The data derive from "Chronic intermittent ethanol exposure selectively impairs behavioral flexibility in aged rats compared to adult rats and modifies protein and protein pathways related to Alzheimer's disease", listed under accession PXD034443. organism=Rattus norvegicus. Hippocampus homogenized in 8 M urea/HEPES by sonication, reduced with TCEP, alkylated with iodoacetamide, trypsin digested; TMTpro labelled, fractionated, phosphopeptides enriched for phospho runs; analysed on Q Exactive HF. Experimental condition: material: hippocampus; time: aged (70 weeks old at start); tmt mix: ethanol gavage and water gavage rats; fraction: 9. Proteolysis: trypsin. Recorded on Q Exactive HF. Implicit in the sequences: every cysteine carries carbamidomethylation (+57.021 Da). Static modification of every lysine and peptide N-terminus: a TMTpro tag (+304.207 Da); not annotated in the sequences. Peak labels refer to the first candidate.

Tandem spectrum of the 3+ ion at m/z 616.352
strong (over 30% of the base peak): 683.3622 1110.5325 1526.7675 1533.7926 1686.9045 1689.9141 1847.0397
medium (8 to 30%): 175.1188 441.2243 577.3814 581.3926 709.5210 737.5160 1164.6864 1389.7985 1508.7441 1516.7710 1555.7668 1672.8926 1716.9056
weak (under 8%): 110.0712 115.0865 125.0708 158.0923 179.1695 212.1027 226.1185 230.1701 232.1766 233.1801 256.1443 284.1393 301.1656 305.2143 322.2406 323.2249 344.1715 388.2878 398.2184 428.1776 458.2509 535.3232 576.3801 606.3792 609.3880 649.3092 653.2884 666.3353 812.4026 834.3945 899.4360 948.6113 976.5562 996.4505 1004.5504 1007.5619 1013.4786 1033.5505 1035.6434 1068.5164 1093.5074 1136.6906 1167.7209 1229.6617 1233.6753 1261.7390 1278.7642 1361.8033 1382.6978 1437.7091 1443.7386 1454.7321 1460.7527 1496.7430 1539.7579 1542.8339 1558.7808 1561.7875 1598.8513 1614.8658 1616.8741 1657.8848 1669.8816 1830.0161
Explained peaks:
y1 +R: 175.1188
y3 +PW: 458.2509
y5 +PQ: 683.3622
y6 +E: 812.4026
y7 +S: 899.4360
y8 +N: 1013.4786
y9 +P: 1110.5325
b1 +K: 737.5160
b3 +PN: 948.6113
b4 +S: 1035.6434
b5 +E: 1164.6864
b6 +P: 1261.7390
b7 +Q: 1389.7985
y1-NH3: 158.0923
y2-NH3: 344.1715
y3-NH3: 441.2243
y5-NH3: 666.3353
y8-NH3: 996.4505
y9-NH3: 1093.5074
a1: 709.5210
a5: 1136.6906
a7: 1361.8033
precursor: 1847.0397
int(PNSE): 428.1776
int(PNSEPQ): 653.2884
tag ion: 305.2143
Best hit: KPNSEPQPWR
How sure: 99%
Modifications: only the fixed ones
Formula: C71[13C]14H133N19[15N]4O22
Calculated mass: 1846.0347 Da
Explained intensity: 39%
Protein: Receptor-type tyrosine-protein phosphatase N2 (Ptprn2, Q63475)
Protein positions: 448-457
Taxon: Rattus norvegicus
Measured neutral mass: 1846.034 Da
Stretches of unproven order: P8-W9